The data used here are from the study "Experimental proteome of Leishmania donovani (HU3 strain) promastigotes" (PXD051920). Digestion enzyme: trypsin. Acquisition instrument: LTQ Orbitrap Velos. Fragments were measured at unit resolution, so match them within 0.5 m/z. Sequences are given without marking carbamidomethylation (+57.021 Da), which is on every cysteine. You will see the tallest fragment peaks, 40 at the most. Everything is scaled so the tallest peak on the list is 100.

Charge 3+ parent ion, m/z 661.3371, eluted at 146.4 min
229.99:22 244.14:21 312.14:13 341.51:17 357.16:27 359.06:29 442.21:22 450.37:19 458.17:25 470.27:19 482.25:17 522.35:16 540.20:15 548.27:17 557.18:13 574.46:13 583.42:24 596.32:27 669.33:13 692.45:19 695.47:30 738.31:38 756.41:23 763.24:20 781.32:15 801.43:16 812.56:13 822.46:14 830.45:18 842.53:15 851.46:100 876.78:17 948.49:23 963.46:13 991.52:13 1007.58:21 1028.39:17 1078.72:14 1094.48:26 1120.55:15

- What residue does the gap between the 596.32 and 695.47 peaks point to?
  The separation is 99.15, consistent with valine (V) at residue mass 99.07.

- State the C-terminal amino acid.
  R = arginine.

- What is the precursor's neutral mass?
  1980.989 Da, obtained as 3 × (m/z − 1.00728).

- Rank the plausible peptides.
  DNEVVIFHDAFVNGHLR
Reliability: 0.99

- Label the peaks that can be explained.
  - 229.99: b2
- 359.06: b3
- 458.17: b4
- 482.25: y4
- 540.20: b5-NH3
- 557.18: b5
- 574.46: y10-H2O²⁺
- 583.42: y10²⁺
- 596.32: y5
- 695.47: y6
- 763.24: y13²⁺
- 812.56: y14²⁺
- 842.53: y7
- 1028.39: y9

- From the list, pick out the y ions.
  y4, y5, y6, y7, y9, y10, y13 and y14.

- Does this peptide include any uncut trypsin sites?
  Count: 0.

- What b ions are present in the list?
  b2, b3, b4 and b5.